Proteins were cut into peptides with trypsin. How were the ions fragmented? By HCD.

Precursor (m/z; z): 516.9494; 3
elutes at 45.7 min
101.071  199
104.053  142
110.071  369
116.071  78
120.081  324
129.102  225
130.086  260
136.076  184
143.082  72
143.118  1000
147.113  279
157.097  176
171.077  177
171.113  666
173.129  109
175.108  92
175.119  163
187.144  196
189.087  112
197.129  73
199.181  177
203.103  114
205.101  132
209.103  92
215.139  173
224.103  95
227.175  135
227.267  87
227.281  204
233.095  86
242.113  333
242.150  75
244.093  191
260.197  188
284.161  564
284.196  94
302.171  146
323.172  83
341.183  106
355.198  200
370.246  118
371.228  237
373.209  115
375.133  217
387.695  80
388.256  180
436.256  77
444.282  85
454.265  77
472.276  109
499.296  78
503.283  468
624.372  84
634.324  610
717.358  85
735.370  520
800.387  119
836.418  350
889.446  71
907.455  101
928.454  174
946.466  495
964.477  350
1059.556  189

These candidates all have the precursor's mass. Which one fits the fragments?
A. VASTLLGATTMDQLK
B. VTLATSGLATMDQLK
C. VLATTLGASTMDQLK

A, i.e. VASTLLGATTMDQLK.

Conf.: confident, 99%
Labelled peaks: 147.113 [y1] | 260.197 [y2] | 388.256 [y3] | 503.283 [y4] | 634.324 [y5] | 735.370 [y6] | 836.418 [y7] | 907.455 [y8] | 964.477 [y9] | 171.113 [b2] | 472.276 [b5] | 129.102 [y1-18] | 130.086 [y1-17] | 370.246 [y3-18] | 371.228 [y3-17] | 717.358 [y6-18] | 889.446 [y8-18] | 946.466 [y9-18] | 1059.556 [y10-18] | 341.183 [b4-18] | 454.265 [b5-18] | 624.372 [b7-18] | 143.118 [a2] | 444.282 [a5] | 171.077 [int. ST-18] | 175.108 [int. TT-28] | 187.144 [int. TL-28] | 189.087 [int. ST] | 197.129 [int. TL-18] | 199.181 [int. LL-28] | 203.103 [int. TT] | 205.101 [int. TM-28] | 215.139 [int. TL] | 227.175 [int. LL] | 233.095 [int. TM] | 242.150 [int. QL] | 244.093 [int. DQ] | 284.161 [int. STL-18] | 284.196 [int. LLG] | 302.171 [int. STL] | 373.209 [int. ASTL] | 375.133 [int. MDQ] | 101.071 [imm. Q] | 104.053 [imm. M]